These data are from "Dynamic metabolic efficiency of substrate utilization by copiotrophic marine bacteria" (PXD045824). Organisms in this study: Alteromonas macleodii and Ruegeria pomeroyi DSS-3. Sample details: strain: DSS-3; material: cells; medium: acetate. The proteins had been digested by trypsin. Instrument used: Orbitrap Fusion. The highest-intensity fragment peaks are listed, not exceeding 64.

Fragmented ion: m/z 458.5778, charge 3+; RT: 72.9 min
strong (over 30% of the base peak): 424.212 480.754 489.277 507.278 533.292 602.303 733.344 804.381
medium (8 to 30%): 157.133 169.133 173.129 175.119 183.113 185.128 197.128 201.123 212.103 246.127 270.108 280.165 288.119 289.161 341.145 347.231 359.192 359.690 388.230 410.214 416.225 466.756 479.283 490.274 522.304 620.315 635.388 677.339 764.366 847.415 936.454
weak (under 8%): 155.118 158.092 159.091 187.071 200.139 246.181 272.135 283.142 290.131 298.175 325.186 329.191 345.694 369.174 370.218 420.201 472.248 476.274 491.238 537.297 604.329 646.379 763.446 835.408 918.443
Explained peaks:
158.092 → y1-17
175.119 → y1
272.135 → y2-17
280.165 → int. PVT-18
289.161 → y2
298.175 → int. PVT
359.192 → int. VTAS
370.218 → y3-18
388.230 → y3
472.248 → y4-17
489.277 → y4
602.303 → y5-18
620.315 → y5
677.339 → y6
764.366 → y7
835.408 → y8
918.443 → y9-18
936.454 → y9
Candidate: AGLPVTASGMTVNR
Match confidence: 99%
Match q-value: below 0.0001; Protein match: acetyl-CoA C-acyltransferase (SPO0773, Q5LVC9); Taxon: Ruegeria pomeroyi
Probable co-eluting peptide: GPQIFLSR (2+, m/z 459.26): b3 283.142, y4 522.304, y5 635.388, y6 763.446